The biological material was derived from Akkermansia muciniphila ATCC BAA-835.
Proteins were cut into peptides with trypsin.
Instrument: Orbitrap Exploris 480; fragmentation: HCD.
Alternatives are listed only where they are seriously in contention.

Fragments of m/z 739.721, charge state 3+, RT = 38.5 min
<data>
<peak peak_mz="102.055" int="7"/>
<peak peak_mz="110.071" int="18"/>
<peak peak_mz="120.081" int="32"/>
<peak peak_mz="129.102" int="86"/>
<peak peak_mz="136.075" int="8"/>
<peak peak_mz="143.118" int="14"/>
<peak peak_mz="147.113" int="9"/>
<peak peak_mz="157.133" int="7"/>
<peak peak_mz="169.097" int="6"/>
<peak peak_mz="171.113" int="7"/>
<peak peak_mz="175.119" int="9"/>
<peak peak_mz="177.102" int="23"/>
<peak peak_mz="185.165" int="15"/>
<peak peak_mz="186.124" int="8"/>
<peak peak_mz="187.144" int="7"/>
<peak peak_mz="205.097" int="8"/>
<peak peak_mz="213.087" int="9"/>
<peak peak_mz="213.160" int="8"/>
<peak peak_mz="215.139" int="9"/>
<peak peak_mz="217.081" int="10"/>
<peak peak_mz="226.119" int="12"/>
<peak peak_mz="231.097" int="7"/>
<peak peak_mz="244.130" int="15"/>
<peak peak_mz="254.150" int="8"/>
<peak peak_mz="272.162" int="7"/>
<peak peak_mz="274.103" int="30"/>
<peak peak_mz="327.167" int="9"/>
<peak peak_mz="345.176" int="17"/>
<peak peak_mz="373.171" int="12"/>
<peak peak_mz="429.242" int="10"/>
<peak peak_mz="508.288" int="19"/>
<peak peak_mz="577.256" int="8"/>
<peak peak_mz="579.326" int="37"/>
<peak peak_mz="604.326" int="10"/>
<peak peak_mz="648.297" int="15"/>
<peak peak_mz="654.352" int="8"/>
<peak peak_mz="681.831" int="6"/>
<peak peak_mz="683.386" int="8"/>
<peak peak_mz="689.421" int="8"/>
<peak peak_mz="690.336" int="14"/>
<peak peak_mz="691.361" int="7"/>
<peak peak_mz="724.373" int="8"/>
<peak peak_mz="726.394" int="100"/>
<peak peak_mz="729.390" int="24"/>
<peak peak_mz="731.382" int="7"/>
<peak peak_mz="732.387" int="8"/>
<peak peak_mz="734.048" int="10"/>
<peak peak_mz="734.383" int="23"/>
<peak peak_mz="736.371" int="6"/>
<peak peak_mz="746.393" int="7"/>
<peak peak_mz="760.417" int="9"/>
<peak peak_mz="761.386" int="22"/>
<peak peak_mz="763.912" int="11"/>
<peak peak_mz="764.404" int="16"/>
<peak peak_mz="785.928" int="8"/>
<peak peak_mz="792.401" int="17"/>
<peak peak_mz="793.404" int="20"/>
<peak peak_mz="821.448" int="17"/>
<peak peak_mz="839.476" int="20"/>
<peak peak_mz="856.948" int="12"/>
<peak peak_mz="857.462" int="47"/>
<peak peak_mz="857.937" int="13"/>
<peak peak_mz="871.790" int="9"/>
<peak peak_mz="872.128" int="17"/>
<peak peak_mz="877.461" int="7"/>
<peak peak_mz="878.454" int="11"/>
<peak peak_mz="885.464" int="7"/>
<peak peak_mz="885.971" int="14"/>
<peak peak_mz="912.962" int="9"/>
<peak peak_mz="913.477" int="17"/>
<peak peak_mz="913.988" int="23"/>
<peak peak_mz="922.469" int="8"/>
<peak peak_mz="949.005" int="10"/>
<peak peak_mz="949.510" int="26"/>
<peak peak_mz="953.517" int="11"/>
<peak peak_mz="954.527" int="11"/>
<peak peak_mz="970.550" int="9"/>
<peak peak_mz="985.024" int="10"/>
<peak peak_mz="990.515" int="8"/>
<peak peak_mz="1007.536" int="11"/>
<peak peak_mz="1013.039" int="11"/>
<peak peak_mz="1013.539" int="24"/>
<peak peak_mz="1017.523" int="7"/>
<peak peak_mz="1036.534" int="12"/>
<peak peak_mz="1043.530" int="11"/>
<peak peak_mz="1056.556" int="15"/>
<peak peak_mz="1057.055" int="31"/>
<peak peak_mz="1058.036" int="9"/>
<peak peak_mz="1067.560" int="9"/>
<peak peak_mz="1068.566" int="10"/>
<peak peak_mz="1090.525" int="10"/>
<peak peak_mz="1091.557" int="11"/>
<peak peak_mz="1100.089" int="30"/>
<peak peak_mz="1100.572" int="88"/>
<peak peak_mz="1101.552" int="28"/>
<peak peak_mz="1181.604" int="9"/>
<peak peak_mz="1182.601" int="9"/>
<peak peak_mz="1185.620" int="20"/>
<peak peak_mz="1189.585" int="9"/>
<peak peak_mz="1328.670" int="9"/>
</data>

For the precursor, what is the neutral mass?
2216.141 Da, from (m/z − 1.00728) × 3.

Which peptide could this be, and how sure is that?
GFDKEAIKFNNNIFAFVSR
Probability: 0.99
Not ruled out: none

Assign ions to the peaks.
ion	m/z
y6	726.394
y5	579.326
imm(F)	120.081
y16^2	949.510
parent-17^3 isotope	734.383
a2	177.102
b7	761.386
y7	839.476
y4	508.288
b6	648.297
y15^2 isotope	885.971
DKE internal	373.171
b9	1036.534
y8 isotope	954.527
y8	953.517
y9 isotope	1068.566
parent-17^3	734.048
y11	1328.670
y10 isotope	1182.601
y9	1067.560
y10	1181.604
y1	175.119
b2	205.097
b5	577.256
b13^2	746.393
imm(E)	102.055
y15^2	885.464

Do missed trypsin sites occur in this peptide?
Missed after K4 and K8; count 2.

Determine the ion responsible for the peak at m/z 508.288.
The peak at m/z 508.288 comes from y4, that is, the last 4 residues (FVSR), charge 1+.